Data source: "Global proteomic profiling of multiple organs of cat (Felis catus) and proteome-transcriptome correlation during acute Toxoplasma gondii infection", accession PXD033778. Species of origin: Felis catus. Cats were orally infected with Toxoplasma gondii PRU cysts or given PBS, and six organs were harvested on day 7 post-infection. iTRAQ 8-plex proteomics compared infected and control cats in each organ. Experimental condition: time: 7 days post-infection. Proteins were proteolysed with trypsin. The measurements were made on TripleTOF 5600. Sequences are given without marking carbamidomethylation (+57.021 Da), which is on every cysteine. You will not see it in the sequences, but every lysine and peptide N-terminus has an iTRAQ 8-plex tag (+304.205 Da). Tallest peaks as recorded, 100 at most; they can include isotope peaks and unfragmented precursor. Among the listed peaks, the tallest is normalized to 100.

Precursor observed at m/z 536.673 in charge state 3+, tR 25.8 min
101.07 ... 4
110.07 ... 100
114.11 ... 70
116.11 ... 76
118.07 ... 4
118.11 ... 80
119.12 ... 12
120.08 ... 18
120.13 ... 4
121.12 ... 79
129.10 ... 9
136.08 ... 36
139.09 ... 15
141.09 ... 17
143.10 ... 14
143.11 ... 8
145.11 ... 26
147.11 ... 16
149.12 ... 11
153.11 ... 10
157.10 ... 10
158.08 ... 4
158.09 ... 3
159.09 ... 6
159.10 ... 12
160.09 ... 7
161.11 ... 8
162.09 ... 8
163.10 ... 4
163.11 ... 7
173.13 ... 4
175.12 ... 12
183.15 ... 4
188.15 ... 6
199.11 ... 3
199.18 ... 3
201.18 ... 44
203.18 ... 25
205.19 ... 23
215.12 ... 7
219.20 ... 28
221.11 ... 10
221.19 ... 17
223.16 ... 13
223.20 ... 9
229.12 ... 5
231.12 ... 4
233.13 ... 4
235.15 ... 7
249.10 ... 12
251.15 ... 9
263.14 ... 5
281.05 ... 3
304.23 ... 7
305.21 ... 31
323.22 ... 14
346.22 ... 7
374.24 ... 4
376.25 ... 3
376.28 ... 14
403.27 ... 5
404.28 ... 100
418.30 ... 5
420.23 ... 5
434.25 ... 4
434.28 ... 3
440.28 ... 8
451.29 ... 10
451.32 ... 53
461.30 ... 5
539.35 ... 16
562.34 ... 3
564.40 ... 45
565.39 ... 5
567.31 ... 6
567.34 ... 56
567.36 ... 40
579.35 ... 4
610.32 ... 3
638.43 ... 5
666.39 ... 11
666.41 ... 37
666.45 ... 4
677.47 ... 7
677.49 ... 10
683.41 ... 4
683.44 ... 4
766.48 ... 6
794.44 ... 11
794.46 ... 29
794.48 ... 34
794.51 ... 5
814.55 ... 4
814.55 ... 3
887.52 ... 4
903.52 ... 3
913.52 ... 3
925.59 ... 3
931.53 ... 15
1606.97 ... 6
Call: VYVQHLLK (0.99)
PTMs: only the fixed ones | Elemental formula: C62[13C]14H126N18[15N]2O17 | Theoretical neutral mass: 1607.0020 Da | Matched intensity: 56% | Source protein: NADPH--cytochrome P450 reductase (POR, A0ABI7WFJ3) | Taxon: Felis catus | Observed mass: 1606.997 Da
Ions assigned: 101.07 immonium Q; 110.07 immonium H; 114.11 reporter; 116.11 reporter; 118.11 reporter; 119.12 reporter; 121.12 reporter; 136.08 immonium Y; 263.14 YV internal; 305.21 whole tag; 376.28 a1; 404.28 b1; 451.32 y1; 539.35 a2; 564.40 y2; 567.34 b2; 579.35 b7++; 666.41 b3; 677.49 y3; 766.48 a4; 794.48 b4; 814.55 y4; 913.52 b5-H2O; 925.59 y5-NH3; 931.53 b5